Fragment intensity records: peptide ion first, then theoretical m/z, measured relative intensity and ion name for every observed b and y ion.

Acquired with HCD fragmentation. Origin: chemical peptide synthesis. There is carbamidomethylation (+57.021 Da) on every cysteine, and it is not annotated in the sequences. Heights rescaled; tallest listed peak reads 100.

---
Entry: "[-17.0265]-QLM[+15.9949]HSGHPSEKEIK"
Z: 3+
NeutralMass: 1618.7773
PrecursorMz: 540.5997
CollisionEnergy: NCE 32
mz_array: [147.11, 225.12, 260.20, 372.16, 389.24, 395.67, 415.73, 484.26, 487.71, 509.22, 512.77, 517.33, 552.23, 556.29, 596.25, 616.28, 624.82, 646.38, 653.27, 680.80, 698.34, 737.34, 790.33, 830.46, 1024.54, 1103.46]
intensity_array: [34, 2, 47, 14, 4, 15, 100, 2, 1, 8, 7, 6, 3, 21, 8, 13, 20, 7, 10, 29, 15, 8, 30, 35, 1, 1]
assignment: ["y1", "b2", "y2", "b3", "y3", "b7++", "y7++", "y8++", "b9++", "b4", "y9++", "y4", "b10++", "y10++", "b5", "b11++", "y11++", "y5", "b6", "b12++", "y12++", "b13++", "b7", "y7", "y9", "b10"]

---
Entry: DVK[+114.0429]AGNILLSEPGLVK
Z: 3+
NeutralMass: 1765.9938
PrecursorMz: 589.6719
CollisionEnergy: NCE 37
mz_array: [147.11, 215.10, 246.18, 257.17, 359.27, 416.29, 457.24, 513.34, 528.28, 585.30, 642.38, 699.34, 729.41, 812.43, 842.50, 925.51, 955.58]
intensity_array: [6, 5, 12, 2, 5, 5, 12, 100, 5, 4, 7, 17, 48, 28, 46, 5, 11]
assignment: ["y1", "b2", "y2", "y5++", "y3", "y4", "b3", "y5", "b4", "b5", "y6", "b6", "y7", "b7", "y8", "b8", "y9"]

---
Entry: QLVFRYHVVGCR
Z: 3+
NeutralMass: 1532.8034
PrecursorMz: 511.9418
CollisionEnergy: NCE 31
mz_array: [175.12, 242.15, 364.19, 392.17, 472.76, 491.24, 523.77, 590.31, 597.30, 646.84, 703.38, 727.37, 890.43, 944.51]
intensity_array: [12, 7, 4, 23, 1, 55, 9, 29, 51, 100, 26, 2, 4, 2]
assignment: ["y1", "b2", "y6++", "y3", "b7++", "y4", "y8++", "y5", "y9++", "y10++", "y11++", "y6", "y7", "b7"]

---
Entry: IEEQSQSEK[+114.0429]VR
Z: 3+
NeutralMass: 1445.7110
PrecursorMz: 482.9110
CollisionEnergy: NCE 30
mz_array: [175.12, 243.13, 258.67, 274.19, 323.19, 366.70, 372.18, 430.73, 474.25, 500.24, 516.33, 538.28, 587.27, 602.80, 645.37, 667.32, 732.40, 860.46, 947.49, 1075.55]
intensity_array: [21, 37, 2, 22, 2, 5, 7, 2, 6, 9, 37, 6, 6, 8, 33, 13, 100, 18, 44, 5]
assignment: ["y1", "b2", "y3++", "y2", "y4++", "y5++", "b3", "y6++", "y7++", "b4", "y3", "y8++", "b5", "y9++", "y4", "y10++", "y5", "y6", "y7", "y8"]

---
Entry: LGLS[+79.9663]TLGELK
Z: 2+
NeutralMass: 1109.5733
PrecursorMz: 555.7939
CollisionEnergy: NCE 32
mz_array: [147.11, 171.11, 260.20, 284.20, 389.24, 446.26, 451.20, 470.74, 499.25, 559.34, 660.39, 827.39, 940.48, 997.50]
intensity_array: [57, 72, 99, 16, 12, 100, 2, 13, 9, 61, 79, 75, 7, 73]
assignment: ["y1", "b2", "y2", "b3", "y3", "y4", "b4", "y8++", "y9++", "y5", "y6", "y7", "y8", "y9"]